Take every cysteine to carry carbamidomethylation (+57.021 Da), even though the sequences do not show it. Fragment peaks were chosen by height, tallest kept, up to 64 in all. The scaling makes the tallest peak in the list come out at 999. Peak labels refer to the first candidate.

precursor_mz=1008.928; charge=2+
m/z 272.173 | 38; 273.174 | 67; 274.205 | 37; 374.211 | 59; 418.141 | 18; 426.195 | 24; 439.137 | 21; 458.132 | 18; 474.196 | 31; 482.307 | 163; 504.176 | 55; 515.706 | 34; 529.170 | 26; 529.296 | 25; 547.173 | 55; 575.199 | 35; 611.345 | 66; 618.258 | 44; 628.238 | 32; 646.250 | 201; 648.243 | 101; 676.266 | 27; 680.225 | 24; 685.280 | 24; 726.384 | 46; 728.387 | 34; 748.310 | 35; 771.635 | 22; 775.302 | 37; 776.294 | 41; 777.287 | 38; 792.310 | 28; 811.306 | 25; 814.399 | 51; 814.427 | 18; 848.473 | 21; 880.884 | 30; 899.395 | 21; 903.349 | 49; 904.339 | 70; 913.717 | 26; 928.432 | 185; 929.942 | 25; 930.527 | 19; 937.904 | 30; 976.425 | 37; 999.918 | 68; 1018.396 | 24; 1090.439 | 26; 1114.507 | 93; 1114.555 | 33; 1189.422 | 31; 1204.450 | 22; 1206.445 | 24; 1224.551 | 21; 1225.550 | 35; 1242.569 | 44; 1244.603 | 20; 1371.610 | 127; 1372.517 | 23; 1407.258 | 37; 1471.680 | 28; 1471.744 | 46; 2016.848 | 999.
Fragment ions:
272.17	y2
482.31	y4
611.35	y5
726.38	y6
928.43	y8
1114.51	y9
1242.57	y10
1371.61	y11
937.90	y15 2+
418.14	b4
547.17	b5
646.25	b6
775.30	b7
903.35	b8
1204.45	b10
1224.55	y10-H2O
1225.55	y10-NH3
529.17	b5-H2O
628.24	b6-H2O
999.92	precursor-H2O 2+
2016.85	precursor
504.18	int DCEV
Peptide call: AADCEVEQWDSDEPIPR
Est. probability: 0.99
PTMs: only the fixed ones
Formula: C84H125N23O33S
Explained intensity: 63%
Taxon: Bos taurus
Observed mass: 2015.841 Da

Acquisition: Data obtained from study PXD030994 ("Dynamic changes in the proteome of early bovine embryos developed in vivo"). The analysed material came from Bos taurus. Conditions of this sample: strain: Holstein (donor dams); material: pooled embryos; setting: developed in vivo; time: 8-12 cell stage. Proteolysis: trypsin. Spectrometer: timsTOF Pro.